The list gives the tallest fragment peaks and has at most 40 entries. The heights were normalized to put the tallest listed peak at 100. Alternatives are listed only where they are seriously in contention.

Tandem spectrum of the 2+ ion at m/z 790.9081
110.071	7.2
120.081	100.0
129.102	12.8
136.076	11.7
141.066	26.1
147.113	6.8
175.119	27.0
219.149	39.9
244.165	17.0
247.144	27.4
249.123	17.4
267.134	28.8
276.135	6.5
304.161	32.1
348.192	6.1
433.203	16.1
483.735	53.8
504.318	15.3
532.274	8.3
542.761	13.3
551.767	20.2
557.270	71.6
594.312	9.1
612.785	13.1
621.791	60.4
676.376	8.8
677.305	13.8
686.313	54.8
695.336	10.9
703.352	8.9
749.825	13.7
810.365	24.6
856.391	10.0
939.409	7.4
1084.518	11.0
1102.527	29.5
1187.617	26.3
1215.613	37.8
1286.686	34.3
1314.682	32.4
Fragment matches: 267.134 y2 | 247.144 b2 | 703.352 b6 | 1102.527 b10 | 551.767 b10++ | 1215.613 b11 | 1314.682 b12 | 249.123 y2-H2O | 1187.617 y11-H2O | 594.312 y11-H2O++ | 1084.518 b10-H2O | 542.761 b10-H2O++ | 219.149 a2 | 348.192 a3 | 1286.686 a12 | 120.081 immonium F
Match: VFEGNRPTNSIVFT
Match confidence: highly likely
Molecular formula: C71H109N19O22
Share of listed intensity explained: 46%
Backbone bonds with an ion: 5 of 13
Protein match: Glucose-6-phosphate isomerase (GPI, Q3ZBD7)
Measured neutral mass: 1579.802 Da

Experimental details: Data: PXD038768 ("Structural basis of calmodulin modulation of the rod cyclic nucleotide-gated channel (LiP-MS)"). The sample was prepared from Bos taurus. Conditions of this sample: material: rod outer segment membranes. Protease for the digest: trypsin. The spectra come from Orbitrap Exploris 480, and fragmentation was by HCD.